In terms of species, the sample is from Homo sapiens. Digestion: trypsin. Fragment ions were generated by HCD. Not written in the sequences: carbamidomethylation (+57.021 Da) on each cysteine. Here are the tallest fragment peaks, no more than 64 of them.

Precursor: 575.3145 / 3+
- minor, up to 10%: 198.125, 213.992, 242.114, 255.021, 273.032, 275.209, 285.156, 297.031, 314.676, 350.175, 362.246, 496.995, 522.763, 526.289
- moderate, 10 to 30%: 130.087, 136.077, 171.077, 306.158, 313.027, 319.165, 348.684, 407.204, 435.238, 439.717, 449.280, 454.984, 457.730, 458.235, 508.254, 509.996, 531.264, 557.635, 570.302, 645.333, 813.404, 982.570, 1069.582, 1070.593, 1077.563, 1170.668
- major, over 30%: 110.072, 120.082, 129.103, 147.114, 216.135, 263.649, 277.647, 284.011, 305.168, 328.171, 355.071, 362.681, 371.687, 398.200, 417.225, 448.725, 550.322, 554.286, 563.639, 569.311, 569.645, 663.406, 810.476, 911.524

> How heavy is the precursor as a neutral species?
The value is 1722.922 Da, the product of (m/z − 1.00728) and 3.

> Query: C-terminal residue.
Residue: lysine (K).

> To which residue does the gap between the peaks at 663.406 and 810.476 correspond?
A difference of 147.070 is observed; it matches phenylalanine (F), residue mass 147.068.

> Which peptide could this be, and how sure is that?
RYPHTSATFLTSSKK 99%

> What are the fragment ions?
110.072 imm. H, 120.082 imm. F, 129.103 y1-H2O, 130.087 y1-NH3, 136.077 imm. Y, 147.114 y1, 216.135 y4-H2O 2+, 275.209 y2, 277.647 b4 2+, 319.165 b5-H2O 2+, 328.171 b5 2+, 362.246 y3, 362.681 b6-H2O 2+, 371.687 b6 2+, 398.200 b7-H2O 2+, 407.204 b7 2+, 417.225 b3, 448.725 b8-H2O 2+, 457.730 b8 2+, 458.235 b8 2+ 13C, 526.289 a4, 531.264 b9 2+, 550.322 y5, 554.286 b4, 569.311 parent-H2O 3+, 569.645 parent-H2O 3+ 13C, 663.406 y6, 810.476 y7, 813.404 b7, 911.524 y8, 982.570 y9